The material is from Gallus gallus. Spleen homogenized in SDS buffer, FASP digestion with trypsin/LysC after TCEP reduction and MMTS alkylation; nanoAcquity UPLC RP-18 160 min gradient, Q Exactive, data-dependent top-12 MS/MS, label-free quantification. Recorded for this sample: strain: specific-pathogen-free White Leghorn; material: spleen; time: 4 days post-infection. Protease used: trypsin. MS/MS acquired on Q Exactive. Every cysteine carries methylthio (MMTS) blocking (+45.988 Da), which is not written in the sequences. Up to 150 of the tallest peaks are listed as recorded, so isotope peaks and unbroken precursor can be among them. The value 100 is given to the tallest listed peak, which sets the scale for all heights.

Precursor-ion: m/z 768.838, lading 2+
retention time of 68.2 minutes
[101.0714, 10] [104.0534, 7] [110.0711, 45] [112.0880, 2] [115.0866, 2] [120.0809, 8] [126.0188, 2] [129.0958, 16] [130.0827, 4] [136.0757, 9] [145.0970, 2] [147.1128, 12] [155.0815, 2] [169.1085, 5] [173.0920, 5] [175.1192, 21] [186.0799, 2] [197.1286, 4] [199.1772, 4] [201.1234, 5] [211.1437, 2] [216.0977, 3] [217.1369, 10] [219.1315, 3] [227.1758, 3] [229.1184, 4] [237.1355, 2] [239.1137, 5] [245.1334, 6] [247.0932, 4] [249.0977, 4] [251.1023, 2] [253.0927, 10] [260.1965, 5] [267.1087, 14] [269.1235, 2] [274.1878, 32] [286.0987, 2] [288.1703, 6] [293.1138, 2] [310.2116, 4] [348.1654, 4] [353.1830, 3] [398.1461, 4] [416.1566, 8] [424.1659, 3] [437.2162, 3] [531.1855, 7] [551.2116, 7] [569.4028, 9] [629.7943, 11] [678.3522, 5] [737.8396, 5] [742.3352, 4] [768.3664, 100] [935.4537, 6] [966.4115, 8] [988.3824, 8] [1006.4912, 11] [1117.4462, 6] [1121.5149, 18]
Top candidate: DYHDAQEFAADVR, high
Backbone bonds with an ion: 7 of 12; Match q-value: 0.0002; Order taken from the database: D1-Y2, Q6-E7, F8-D11
Ions assigned:
mz,ion
110.0711,imm H
274.1878,y2
175.1192,y1
1121.5149,y10
1006.4912,y9
629.7943,y11^2
101.0714,imm Q
253.0927,HD internal
136.0757,imm Y
120.0809,imm F
988.3824,b8-H2O
416.1566,b3
531.1855,b4
935.4537,y8
678.3522,y6
398.1461,b3-H2O
251.1023,a2
112.0880,imm R-NH3